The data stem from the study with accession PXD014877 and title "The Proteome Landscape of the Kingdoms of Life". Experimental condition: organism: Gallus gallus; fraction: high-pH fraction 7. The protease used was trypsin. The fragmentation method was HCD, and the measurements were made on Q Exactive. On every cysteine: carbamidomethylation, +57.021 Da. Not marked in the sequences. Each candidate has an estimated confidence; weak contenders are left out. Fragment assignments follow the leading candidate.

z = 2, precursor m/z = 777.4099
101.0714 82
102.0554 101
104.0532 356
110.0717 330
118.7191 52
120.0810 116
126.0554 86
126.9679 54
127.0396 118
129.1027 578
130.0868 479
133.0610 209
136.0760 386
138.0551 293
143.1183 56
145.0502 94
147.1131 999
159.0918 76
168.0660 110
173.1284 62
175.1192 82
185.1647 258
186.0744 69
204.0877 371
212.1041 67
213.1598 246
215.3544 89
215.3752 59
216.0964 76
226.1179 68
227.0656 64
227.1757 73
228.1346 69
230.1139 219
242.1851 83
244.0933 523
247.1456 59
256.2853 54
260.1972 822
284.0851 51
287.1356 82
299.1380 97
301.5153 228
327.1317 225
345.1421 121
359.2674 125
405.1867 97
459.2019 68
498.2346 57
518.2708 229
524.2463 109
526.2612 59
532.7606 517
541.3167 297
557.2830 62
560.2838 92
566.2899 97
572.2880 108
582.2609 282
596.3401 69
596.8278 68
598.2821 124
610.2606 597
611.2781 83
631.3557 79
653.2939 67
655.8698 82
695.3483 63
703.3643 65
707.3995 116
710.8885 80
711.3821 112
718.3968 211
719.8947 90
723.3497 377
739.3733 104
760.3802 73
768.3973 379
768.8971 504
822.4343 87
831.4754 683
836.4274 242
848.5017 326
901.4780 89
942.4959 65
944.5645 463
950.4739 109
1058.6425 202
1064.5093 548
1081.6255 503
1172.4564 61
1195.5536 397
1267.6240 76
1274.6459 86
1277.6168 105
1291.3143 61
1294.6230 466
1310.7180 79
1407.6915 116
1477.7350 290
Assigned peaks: 147.1131 [y1], 260.1972 [y2], 359.2674 [y3], 718.3968 [y6], 831.4754 [y7], 944.5645 [y8], 1081.6255 [y9], 541.3167 [y9 2+], 1310.7180 [y11], 655.8698 [y11 2+], 719.8947 [y12 2+], 244.0933 [b2], 345.1421 [b3], 610.2606 [b5], 723.3497 [b6], 836.4274 [b7], 950.4739 [b8], 1064.5093 [b9], 532.7606 [b9 2+], 1195.5536 [b10], 598.2821 [b10 2+], 1294.6230 [b11], 1407.6915 [b12], 129.1027 [y1-H2O], 130.0868 [y1-NH3], 242.1851 [y2-H2O], 596.8278 [y10-NH3 2+], 710.8885 [y12-H2O 2+], 711.3821 [y12-NH3 2+], 227.0656 [b2-NH3], 327.1317 [b3-H2O], 524.2463 [b9-NH3 2+], 1277.6168 [b11-NH3], 695.3483 [b12-H2O 2+], 216.0964 [a2], 582.2609 [a5], 768.3973 [precursor-H2O 2+], 768.8971 [precursor-NH3 2+], 185.1647 [int VI-CO], 212.1041 [int QT-H2O], 213.1598 [int VI], 227.1757 [int IL], 228.1346 [int LN], 230.1139 [int QT], 459.2019 [int NNMV], 101.0714 [immonium Q], 104.0532 [immonium M], 110.0717 [immonium H]
Peptide matches:
1) DQTQHILNNMVIK - confident
Monoisotopic mass: 1552.8032 Da; Mass error: +1.3 ppm; Intensity explained: 69%; Bonds covered: 12 of 12; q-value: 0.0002; From protein: Alpha-mannosidase (MAN2A1, A0A8V0Y7C8); Protein positions: 192-204; Observed mass: 1552.805 Da